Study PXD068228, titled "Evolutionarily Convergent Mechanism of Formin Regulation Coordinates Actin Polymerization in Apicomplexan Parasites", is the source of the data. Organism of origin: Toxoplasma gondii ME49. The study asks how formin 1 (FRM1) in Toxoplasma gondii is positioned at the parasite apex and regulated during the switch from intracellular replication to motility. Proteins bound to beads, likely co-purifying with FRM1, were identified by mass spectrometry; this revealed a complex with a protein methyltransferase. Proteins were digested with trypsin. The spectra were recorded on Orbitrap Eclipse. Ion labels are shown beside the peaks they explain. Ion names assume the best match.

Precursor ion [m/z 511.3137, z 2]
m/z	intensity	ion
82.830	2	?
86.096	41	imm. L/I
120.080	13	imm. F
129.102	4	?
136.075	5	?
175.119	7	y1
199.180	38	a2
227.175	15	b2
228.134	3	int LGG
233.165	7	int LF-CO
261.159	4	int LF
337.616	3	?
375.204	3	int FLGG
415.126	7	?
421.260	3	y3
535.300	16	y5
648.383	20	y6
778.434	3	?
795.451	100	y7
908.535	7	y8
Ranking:
#1 ILFLGGFVR, probability 0.99
PTMs: none; Calculated mass: 1020.6120 Da; Mass error: +0.8 ppm; Share of listed intensity explained: 92%; Protein: PUB domain-containing protein (TGME49_271380, S8F1L6); Location: 859-867; Organism: Toxoplasma gondii; Stretches of unproven order: F7-V8